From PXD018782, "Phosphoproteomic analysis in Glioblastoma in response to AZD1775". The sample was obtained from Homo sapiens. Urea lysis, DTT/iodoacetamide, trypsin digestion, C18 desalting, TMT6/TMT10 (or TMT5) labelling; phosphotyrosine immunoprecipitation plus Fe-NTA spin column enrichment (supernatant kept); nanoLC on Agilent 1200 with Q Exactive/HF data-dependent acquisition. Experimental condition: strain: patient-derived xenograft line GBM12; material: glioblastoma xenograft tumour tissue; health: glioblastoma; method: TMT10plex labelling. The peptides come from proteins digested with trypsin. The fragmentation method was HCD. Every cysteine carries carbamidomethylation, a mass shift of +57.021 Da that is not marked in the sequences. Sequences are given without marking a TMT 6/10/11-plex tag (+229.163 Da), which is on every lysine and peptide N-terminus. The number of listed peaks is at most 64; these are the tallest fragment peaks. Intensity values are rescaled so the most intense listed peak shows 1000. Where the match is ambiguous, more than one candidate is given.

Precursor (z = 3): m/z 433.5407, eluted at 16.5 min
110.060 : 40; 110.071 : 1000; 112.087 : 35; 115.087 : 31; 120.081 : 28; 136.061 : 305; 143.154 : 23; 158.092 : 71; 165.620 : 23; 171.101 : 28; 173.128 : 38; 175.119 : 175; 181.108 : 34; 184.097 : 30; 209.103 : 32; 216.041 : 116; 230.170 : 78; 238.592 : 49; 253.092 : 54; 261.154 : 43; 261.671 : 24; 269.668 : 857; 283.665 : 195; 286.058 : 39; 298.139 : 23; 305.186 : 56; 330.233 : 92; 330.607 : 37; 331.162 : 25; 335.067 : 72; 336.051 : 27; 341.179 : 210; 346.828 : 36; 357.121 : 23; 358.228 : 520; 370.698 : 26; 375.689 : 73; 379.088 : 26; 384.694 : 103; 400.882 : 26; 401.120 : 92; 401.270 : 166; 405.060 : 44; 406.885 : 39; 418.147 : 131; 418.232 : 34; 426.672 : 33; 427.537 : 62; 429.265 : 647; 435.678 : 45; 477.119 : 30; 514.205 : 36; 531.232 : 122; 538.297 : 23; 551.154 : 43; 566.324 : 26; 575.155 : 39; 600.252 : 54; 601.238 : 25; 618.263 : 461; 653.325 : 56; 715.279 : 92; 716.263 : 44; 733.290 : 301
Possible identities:
1) QAHDSLY(ph)R - 99%
PTMs: phosphorylation on Y7
Monoisotopic mass: 1297.6019 Da
Share of listed intensity explained: 70%
Organism: Homo sapiens
Measured neutral mass: 1297.600 Da
Stretches of unproven order: none
Fragment ions:
110.071	H immonium
429.265	b2
358.228	b1
618.263	y4
733.290	y5
341.179	b4 2+
283.665	b3 2+
175.119	y1
401.270	a2
418.147	y2
531.232	y3
216.041	Y(ph) immonium
384.694	b5 2+
401.120	y2-NH3
330.233	a1
715.279	y5-H2O
230.170	whole tag
375.689	b5-H2O 2+
158.092	y1-NH3
427.537	parent-H2O 3+
600.252	y4-H2O
253.092	int. HD
435.678	y6 2+
716.263	y5-NH3
514.205	y3-NH3
112.087	R-NH3 immonium
181.108	int. AH-CO
426.672	y6-H2O 2+
209.103	int. AH
400.882	parent-H3PO4 3+
566.324	b3
601.238	y4-NH3
357.121	int. LY(ph)